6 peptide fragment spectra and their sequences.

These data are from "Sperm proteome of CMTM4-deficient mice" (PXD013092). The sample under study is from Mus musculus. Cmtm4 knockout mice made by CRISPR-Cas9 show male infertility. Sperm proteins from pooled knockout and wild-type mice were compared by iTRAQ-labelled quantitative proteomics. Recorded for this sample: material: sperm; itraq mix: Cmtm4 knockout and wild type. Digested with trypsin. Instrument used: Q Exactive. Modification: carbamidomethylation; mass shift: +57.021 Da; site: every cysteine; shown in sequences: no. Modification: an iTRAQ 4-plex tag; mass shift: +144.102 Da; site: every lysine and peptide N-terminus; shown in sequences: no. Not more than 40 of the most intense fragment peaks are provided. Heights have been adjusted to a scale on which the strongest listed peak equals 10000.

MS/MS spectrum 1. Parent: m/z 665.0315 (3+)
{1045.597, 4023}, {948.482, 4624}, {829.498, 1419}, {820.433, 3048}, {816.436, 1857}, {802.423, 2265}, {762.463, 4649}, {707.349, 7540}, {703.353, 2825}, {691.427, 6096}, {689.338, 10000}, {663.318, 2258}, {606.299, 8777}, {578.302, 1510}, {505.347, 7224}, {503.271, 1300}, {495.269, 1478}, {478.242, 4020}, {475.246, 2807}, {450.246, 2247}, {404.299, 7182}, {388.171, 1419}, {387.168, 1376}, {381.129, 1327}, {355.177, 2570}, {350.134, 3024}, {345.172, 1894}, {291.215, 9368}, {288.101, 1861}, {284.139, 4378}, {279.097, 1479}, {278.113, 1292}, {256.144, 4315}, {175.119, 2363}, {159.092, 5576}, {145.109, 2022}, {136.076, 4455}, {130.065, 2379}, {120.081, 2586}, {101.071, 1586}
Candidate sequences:
- EGFQTIQPWAWTLK - very high, 99%
Calculated mass: 1992.0713 Da
Error: +0.7 ppm
Backbone bonds with an ion: 10 of 13
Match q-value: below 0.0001
Taxon: Mus musculus
Peak identities:
{1045.597, 4023} "y7", {948.482, 4624} "unassigned", {829.498, 1419} "unassigned", {820.433, 3048} "b6", {816.436, 1857} "unassigned", {802.423, 2265} "b6-18", {762.463, 4649} "y5", {707.349, 7540} "b5", {703.353, 2825} "unassigned", {691.427, 6096} "y4", {689.338, 10000} "b5-18", {663.318, 2258} "unassigned", {606.299, 8777} "b4", {578.302, 1510} "a4", {505.347, 7224} "y3", {503.271, 1300} "unassigned", {495.269, 1478} "unassigned", {478.242, 4020} "b3", {475.246, 2807} "unassigned", {450.246, 2247} "a3", {404.299, 7182} "y2", {388.171, 1419} "unassigned", {387.168, 1376} "unassigned", {381.129, 1327} "unassigned", {355.177, 2570} "internal-PWA", {350.134, 3024} "unassigned", {345.172, 1894} "unassigned", {291.215, 9368} "y1", {288.101, 1861} "unassigned", {284.139, 4378} "internal-PW", {279.097, 1479} "unassigned", {278.113, 1292} "unassigned", {256.144, 4315} "internal-PW-28", {175.119, 2363} "unassigned", {159.092, 5576} "imm(W)", {145.109, 2022} "intact tag", {136.076, 4455} "unassigned", {130.065, 2379} "unassigned", {120.081, 2586} "imm(F)", {101.071, 1586} "imm(Q)"

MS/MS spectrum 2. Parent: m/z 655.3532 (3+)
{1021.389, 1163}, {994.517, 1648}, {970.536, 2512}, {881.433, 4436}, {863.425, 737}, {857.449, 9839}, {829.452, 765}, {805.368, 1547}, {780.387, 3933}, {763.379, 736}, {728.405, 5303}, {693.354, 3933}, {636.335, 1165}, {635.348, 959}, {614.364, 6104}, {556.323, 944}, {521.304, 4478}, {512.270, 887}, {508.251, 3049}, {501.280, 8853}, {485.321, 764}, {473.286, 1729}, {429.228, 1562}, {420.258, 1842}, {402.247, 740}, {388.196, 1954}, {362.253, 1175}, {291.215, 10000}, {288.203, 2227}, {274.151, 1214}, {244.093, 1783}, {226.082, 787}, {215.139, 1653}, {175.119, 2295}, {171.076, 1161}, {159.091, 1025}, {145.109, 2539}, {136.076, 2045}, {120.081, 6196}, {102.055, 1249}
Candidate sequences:
- ENIINELLTSGDTEK - very high, 99%
Calculated mass: 1963.0353 Da
Error: +1.2 ppm
Backbone bonds with an ion: 14 of 14
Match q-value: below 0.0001
Peak identities:
{1021.389, 1163} "unassigned", {994.517, 1648} "y8", {970.536, 2512} "b7", {881.433, 4436} "y7", {863.425, 737} "y7-18", {857.449, 9839} "b6", {829.452, 765} "a6", {805.368, 1547} "unassigned", {780.387, 3933} "y6", {763.379, 736} "unassigned", {728.405, 5303} "b5", {693.354, 3933} "y5", {636.335, 1165} "y4", {635.348, 959} "unassigned", {614.364, 6104} "b4", {556.323, 944} "unassigned", {521.304, 4478} "y3", {512.270, 887} "unassigned", {508.251, 3049} "unassigned", {501.280, 8853} "b3", {485.321, 764} "unassigned", {473.286, 1729} "a3", {429.228, 1562} "unassigned", {420.258, 1842} "y2", {402.247, 740} "y2-18", {388.196, 1954} "b2", {362.253, 1175} "unassigned", {291.215, 10000} "y1", {288.203, 2227} "unassigned", {274.151, 1214} "b1", {244.093, 1783} "internal-NE", {226.082, 787} "internal-NE-18", {215.139, 1653} "internal-LT", {175.119, 2295} "unassigned", {171.076, 1161} "unassigned", {159.091, 1025} "unassigned", {145.109, 2539} "intact tag", {136.076, 2045} "unassigned", {120.081, 6196} "unassigned", {102.055, 1249} "imm(E)"

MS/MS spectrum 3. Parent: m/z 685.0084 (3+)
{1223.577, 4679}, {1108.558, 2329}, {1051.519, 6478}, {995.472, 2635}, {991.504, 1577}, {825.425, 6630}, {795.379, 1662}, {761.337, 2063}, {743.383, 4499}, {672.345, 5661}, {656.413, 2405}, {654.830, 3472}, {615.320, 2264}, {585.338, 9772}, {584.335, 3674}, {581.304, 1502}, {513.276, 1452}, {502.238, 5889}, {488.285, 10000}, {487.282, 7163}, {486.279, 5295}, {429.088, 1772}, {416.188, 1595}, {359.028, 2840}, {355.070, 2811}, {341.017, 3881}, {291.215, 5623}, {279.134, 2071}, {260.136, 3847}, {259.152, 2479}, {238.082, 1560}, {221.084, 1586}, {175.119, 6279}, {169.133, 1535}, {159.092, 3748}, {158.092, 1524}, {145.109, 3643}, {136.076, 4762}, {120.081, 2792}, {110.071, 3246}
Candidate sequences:
- GDNALGAASTPEPFYVGSR - high, 90%
Calculated mass: 2052.0034 Da
Error: -0.0 ppm
Backbone bonds with an ion: 8 of 18
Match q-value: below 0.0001
Taxon: Mus musculus
Peak identities:
{1223.577, 4679} "unassigned", {1108.558, 2329} "unassigned", {1051.519, 6478} "y9", {995.472, 2635} "unassigned", {991.504, 1577} "unassigned", {825.425, 6630} "y7", {795.379, 1662} "unassigned", {761.337, 2063} "unassigned", {743.383, 4499} "b7", {672.345, 5661} "b6", {656.413, 2405} "unassigned", {654.830, 3472} "unassigned", {615.320, 2264} "b5", {585.338, 9772} "unassigned", {584.335, 3674} "unassigned", {581.304, 1502} "y5", {513.276, 1452} "unassigned", {502.238, 5889} "b4", {488.285, 10000} "unassigned", {487.282, 7163} "unassigned", {486.279, 5295} "unassigned", {429.088, 1772} "unassigned", {416.188, 1595} "unassigned", {359.028, 2840} "unassigned", {355.070, 2811} "unassigned", {341.017, 3881} "unassigned", {291.215, 5623} "unassigned", {279.134, 2071} "unassigned", {260.136, 3847} "unassigned", {259.152, 2479} "unassigned", {238.082, 1560} "unassigned", {221.084, 1586} "unassigned", {175.119, 6279} "y1", {169.133, 1535} "unassigned", {159.092, 3748} "unassigned", {158.092, 1524} "y1-17", {145.109, 3643} "intact tag", {136.076, 4762} "imm(Y)", {120.081, 2792} "imm(F)", {110.071, 3246} "unassigned"

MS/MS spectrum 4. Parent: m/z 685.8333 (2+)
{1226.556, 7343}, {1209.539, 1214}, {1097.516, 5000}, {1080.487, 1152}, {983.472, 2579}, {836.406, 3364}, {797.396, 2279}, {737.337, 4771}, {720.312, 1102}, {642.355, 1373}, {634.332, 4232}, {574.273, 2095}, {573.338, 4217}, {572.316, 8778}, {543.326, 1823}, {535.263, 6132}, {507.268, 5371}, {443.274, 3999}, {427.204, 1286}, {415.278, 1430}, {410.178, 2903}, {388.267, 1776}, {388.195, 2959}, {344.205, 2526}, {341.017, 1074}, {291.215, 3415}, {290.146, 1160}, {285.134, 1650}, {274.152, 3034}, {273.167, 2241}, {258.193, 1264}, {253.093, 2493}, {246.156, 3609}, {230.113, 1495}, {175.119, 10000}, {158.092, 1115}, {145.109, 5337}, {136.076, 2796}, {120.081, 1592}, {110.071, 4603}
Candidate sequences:
- ENFVYFHDR - very high, 99%
Calculated mass: 1369.6537 Da
Error: -1.2 ppm
Backbone bonds with an ion: 8 of 8
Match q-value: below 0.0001
Taxon: Mus musculus
Peak identities:
{1226.556, 7343} "unassigned", {1209.539, 1214} "unassigned", {1097.516, 5000} "y8", {1080.487, 1152} "y8-17", {983.472, 2579} "y7", {836.406, 3364} "y6", {797.396, 2279} "b5", {737.337, 4771} "y5", {720.312, 1102} "y5-17", {642.355, 1373} "unassigned", {634.332, 4232} "b4", {574.273, 2095} "y4", {573.338, 4217} "unassigned", {572.316, 8778} "unassigned", {543.326, 1823} "unassigned", {535.263, 6132} "b3", {507.268, 5371} "a3", {443.274, 3999} "unassigned", {427.204, 1286} "y3", {415.278, 1430} "unassigned", {410.178, 2903} "y3-17", {388.267, 1776} "unassigned", {388.195, 2959} "b2", {344.205, 2526} "unassigned", {341.017, 1074} "unassigned", {291.215, 3415} "unassigned", {290.146, 1160} "y2", {285.134, 1650} "internal-FH", {274.152, 3034} "b1", {273.167, 2241} "unassigned", {258.193, 1264} "unassigned", {253.093, 2493} "internal-HD", {246.156, 3609} "a1", {230.113, 1495} "unassigned", {175.119, 10000} "y1", {158.092, 1115} "y1-17", {145.109, 5337} "intact tag", {136.076, 2796} "imm(Y)", {120.081, 1592} "imm(F)", {110.071, 4603} "imm(H)"

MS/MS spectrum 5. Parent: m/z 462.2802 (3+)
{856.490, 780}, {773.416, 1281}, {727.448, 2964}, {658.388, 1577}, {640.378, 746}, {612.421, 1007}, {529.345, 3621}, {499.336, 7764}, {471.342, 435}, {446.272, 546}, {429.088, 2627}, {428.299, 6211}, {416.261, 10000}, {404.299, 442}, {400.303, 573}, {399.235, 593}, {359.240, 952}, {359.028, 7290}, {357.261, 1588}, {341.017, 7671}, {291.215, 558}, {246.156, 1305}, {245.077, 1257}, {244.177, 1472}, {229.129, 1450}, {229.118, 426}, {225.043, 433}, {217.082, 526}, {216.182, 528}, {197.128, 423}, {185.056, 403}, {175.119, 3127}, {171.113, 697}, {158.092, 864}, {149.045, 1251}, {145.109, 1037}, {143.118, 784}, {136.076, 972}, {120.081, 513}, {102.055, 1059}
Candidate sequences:
- VLAALDELGLAR - very high, 99%
Calculated mass: 1383.8207 Da
Error: -1.4 ppm
Backbone bonds with an ion: 11 of 11
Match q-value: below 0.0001
Taxon: Mus musculus
Peak identities:
{856.490, 780} "b7", {773.416, 1281} "y7", {727.448, 2964} "b6", {658.388, 1577} "y6", {640.378, 746} "y6-18", {612.421, 1007} "b5", {529.345, 3621} "y5", {499.336, 7764} "b4", {471.342, 435} "a4", {446.272, 546} "unassigned", {429.088, 2627} "unassigned", {428.299, 6211} "b3", {416.261, 10000} "y4", {404.299, 442} "unassigned", {400.303, 573} "a3", {399.235, 593} "y4-17", {359.240, 952} "y3", {359.028, 7290} "unassigned", {357.261, 1588} "b2", {341.017, 7671} "unassigned", {291.215, 558} "unassigned", {246.156, 1305} "y2", {245.077, 1257} "internal-DE", {244.177, 1472} "b1", {229.129, 1450} "y2-17", {229.118, 426} "internal-LD", {225.043, 433} "unassigned", {217.082, 526} "internal-DE-28", {216.182, 528} "a1", {197.128, 423} "unassigned", {185.056, 403} "unassigned", {175.119, 3127} "y1", {171.113, 697} "internal-LG", {158.092, 864} "y1-17", {149.045, 1251} "unassigned", {145.109, 1037} "intact tag", {143.118, 784} "internal-LG-28", {136.076, 972} "unassigned", {120.081, 513} "unassigned", {102.055, 1059} "imm(E)"

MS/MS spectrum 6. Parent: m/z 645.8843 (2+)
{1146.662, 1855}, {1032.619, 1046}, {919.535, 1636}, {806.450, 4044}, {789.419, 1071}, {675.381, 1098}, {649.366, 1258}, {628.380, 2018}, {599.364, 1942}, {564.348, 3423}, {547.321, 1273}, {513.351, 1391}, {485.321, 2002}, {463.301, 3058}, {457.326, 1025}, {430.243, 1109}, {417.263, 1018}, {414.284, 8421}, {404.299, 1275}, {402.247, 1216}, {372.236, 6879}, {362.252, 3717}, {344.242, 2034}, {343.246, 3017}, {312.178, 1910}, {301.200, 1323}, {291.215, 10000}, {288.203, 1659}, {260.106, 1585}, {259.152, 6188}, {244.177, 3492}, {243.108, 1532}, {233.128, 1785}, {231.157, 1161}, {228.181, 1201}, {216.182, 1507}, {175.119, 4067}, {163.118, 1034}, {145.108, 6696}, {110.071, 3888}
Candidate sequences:
- NLINQTTAK - very high, 99%
Calculated mass: 1289.7547 Da
Error: -0.5 ppm
Backbone bonds with an ion: 8 of 8
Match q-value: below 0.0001
Peak identities:
{1146.662, 1855} "unassigned", {1032.619, 1046} "y8", {919.535, 1636} "y7", {806.450, 4044} "y6", {789.419, 1071} "y6-17", {675.381, 1098} "y5-17", {649.366, 1258} "unassigned", {628.380, 2018} "unassigned", {599.364, 1942} "b4", {564.348, 3423} "y4", {547.321, 1273} "y4-17", {513.351, 1391} "unassigned", {485.321, 2002} "b3", {463.301, 3058} "y3", {457.326, 1025} "a3", {430.243, 1109} "unassigned", {417.263, 1018} "unassigned", {414.284, 8421} "unassigned", {404.299, 1275} "unassigned", {402.247, 1216} "unassigned", {372.236, 6879} "b2", {362.252, 3717} "y2", {344.242, 2034} "a2", {343.246, 3017} "unassigned", {312.178, 1910} "unassigned", {301.200, 1323} "unassigned", {291.215, 10000} "y1", {288.203, 1659} "unassigned", {260.106, 1585} "unassigned", {259.152, 6188} "b1", {244.177, 3492} "unassigned", {243.108, 1532} "internal-NQ", {233.128, 1785} "unassigned", {231.157, 1161} "a1", {228.181, 1201} "unassigned", {216.182, 1507} "unassigned", {175.119, 4067} "unassigned", {163.118, 1034} "unassigned", {145.108, 6696} "intact tag", {110.071, 3888} "unassigned"